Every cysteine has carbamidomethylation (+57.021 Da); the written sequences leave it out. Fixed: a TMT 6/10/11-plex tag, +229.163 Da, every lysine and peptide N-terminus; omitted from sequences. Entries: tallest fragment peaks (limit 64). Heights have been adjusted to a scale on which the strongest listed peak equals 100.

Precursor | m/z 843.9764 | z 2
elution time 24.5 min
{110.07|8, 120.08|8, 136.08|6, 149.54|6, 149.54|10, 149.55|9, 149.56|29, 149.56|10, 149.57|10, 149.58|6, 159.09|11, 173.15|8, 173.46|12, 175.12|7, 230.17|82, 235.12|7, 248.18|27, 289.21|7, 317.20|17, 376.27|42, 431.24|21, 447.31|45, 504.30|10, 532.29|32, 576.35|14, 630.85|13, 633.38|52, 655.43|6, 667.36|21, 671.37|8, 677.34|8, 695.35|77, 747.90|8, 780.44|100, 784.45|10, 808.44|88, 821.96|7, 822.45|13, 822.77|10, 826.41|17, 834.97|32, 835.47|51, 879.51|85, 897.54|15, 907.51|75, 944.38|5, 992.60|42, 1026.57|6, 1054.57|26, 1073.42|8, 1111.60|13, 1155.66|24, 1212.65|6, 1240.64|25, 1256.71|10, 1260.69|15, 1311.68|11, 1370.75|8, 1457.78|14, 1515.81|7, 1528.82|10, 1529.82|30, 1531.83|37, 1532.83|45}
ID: SNTYIVFGEAK, probability 99%
Mods: only the fixed ones | Monoisotopic mass: 1685.9394 Da | Precursor error: -0.7 ppm | Bond coverage: 10 of 10 | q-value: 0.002 | Measured neutral mass: 1685.938 Da
Fragment matches: y(5) (780.44); b(5) (808.44); y(6) (879.51); intact tag (230.17); b(4) (695.35); b(6) (907.51); y(4) (633.38); precursor-NH3++ (835.47); y(2) (447.31); y(1) (376.27); y(7) (992.60); precursor-H2O++ (834.97); b(3) (532.29); b(7) (1054.57); b(9) (1240.64); y(8) (1155.66); b(2) (431.24); a(4) (667.36); b(1) (317.20); y(3) (576.35); b(8) (1111.60); b(10) (1311.68); a(3) (504.30); y(9) (1256.71); b(4)-H2O (677.34); y(10) (1370.75); Imm-F (120.08); a(1) (289.21); a(7) (1026.57); a(9) (1212.65); Imm-Y (136.08)

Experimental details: The sample under study is from Thermochaetoides thermophila. Conditions of this sample: strain: CGMCC 3.17990; material: mycelium; medium: CCM medium; time: 3 days growth; temperature: 30, 50 and 55 °C mixed in one TMT set; fraction: 10. Proteins were subjected to digestion with trypsin. Instrument = Q Exactive Plus; fragmentation = HCD.